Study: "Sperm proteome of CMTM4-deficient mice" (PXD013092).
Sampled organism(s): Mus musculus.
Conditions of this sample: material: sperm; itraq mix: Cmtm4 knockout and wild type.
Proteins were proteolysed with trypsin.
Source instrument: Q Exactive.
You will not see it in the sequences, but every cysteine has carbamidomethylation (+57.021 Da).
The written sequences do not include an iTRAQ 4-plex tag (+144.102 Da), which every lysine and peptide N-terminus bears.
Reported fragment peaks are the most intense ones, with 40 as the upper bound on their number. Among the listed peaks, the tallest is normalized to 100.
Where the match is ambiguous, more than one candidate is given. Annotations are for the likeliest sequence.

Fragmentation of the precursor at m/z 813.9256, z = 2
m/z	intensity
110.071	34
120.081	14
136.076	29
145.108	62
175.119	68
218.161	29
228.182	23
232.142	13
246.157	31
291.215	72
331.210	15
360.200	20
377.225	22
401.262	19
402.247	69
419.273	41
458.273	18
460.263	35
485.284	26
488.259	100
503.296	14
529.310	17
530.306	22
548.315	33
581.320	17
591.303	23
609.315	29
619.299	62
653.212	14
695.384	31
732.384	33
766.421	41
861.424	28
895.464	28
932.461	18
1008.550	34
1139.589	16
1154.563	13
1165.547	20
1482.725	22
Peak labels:
291.22	y1 +K
419.27	y2 +Q
548.32	y3 +E
695.38	y4 +F
766.42	y5 +A
895.46	y6 +E
1008.55	y7 +L
1139.59	y8 +M
246.16	b1 +T
360.20	b2 +N
488.26	b3 +Q
619.30	b4 +M
732.38	b5 +L
861.42	b6 +E
932.46	b7 +A
401.26	y2-H2O
402.25	y2-NH3
530.31	y3-H2O
218.16	a1
460.26	a3
591.30	a4
120.08	immonium F
145.11	intact tag
ID: TNQMLEAFEQK
Conf.: 0.99
Formula: C65[13C]6H115N17[15N]2O22S | Calculated mass: 1625.8327 Da | Share of listed intensity explained: 69% | Cleavages seen: 10 of 10 | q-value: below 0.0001 | Protein match: N-acetylneuraminate lyase (Npl, Q9DCJ9) | Residues: 227-237 | Organism: Mus musculus | Measured neutral mass: 1625.837 Da | Stretches of unproven order: none